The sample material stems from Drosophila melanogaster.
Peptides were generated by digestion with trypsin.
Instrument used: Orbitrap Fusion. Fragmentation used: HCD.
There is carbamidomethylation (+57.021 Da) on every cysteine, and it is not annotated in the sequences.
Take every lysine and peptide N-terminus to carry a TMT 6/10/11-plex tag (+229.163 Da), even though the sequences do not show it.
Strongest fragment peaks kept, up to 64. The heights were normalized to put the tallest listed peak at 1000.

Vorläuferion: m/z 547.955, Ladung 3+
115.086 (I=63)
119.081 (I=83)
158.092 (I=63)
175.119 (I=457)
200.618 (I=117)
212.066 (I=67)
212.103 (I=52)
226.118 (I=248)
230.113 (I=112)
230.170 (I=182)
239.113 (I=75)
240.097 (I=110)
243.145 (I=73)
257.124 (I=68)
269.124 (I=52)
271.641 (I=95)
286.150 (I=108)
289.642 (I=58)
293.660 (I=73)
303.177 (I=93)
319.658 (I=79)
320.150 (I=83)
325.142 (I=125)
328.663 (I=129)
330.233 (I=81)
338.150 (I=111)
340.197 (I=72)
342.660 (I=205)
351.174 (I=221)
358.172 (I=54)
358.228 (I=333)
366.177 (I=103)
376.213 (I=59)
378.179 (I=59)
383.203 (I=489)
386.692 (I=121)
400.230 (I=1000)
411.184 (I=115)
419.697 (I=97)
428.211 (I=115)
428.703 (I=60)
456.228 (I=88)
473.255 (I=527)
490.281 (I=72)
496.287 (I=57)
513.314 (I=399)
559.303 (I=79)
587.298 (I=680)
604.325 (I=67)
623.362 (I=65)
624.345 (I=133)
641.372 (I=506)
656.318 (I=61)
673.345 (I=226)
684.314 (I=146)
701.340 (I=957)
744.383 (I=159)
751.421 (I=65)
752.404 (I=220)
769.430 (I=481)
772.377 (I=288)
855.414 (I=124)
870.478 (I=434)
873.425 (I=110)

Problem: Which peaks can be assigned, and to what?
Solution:
175.12  y1
303.18  y2
400.23  y3
200.62  y3²⁺
513.31  y4
641.37  y5
769.43  y6
870.48  y7
358.23  b1
473.26  b2
587.30  b3
701.34  b4
772.38  b5
873.43  b6
158.09  y1-NH3
286.15  y2-NH3
383.20  y3-NH3
496.29  y4-NH3
624.35  y5-NH3
752.40  y6-NH3
456.23  b2-NH3
684.31  b4-NH3
855.41  b6-H2O
330.23  a1
559.30  a3
673.35  a4
744.38  a5
212.10  TQ-H2O internal
226.12  PQ internal
230.11  TQ internal
257.12  QQ internal
358.17  TQQ internal
230.17  tag ion

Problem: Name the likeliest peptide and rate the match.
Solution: QDNNATQQLPQR
ID confidence: 99%

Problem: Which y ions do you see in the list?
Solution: y1, y2, y3, y4, y5, y6 and y7.

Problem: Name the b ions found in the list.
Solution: b1, b2, b3, b4, b5 and b6.

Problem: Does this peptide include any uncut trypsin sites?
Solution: No missed cleavages.

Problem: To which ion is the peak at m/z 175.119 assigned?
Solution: The ion observed at m/z 175.119 is y1. It represents the last residue (R), charge 1+.